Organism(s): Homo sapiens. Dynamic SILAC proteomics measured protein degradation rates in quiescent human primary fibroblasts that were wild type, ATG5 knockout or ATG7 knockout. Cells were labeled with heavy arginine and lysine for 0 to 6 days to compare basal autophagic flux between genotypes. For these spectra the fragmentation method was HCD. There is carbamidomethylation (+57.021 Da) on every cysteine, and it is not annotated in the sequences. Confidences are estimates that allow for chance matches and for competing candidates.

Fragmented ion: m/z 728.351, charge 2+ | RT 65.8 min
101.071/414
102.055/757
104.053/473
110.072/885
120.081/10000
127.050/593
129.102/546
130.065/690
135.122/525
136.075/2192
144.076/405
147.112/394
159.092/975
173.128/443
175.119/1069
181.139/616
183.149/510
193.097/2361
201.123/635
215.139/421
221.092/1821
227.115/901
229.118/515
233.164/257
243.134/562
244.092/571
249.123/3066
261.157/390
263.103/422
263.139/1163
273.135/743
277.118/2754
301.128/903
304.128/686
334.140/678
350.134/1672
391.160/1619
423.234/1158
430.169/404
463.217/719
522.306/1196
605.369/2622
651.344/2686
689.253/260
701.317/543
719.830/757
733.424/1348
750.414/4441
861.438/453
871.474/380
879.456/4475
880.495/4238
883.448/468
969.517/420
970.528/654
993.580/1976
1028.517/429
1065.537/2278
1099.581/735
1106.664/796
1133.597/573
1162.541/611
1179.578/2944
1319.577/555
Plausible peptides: {"FENWEVEVTFR": 0.99}
Mods: none
Elemental formula: C68H94N16O20
Bonds covered: 8 of 10
Source protein: Protein ERGIC-53 (LMAN1, P49257)
Position in protein: 101-111
Organism: Homo sapiens
Peaks accounted for: 120.081 = immonium F, 879.456 = y7+, 750.414 = y6+, 249.123 = a2+, 1179.578 = y9+, 277.118 = b2+, 651.344 = y5+, 1065.537 = y8+, 391.160 = b3+, 522.306 = y4+, 423.234 = y3+, 175.119 = y1+, 159.092 = immonium W, 301.128 = int. NW, 102.055 = immonium E, 719.830 = parent-NH3++, 273.135 = int. NW-CO, 201.123 = int. VT, 1162.541 = y9-NH3+, 244.092 = int. EN, 229.118 = int. EV, 861.438 = y7-H2O+, 173.128 = int. VT-CO, 430.169 = int. ENW, 689.253 = b5-NH3+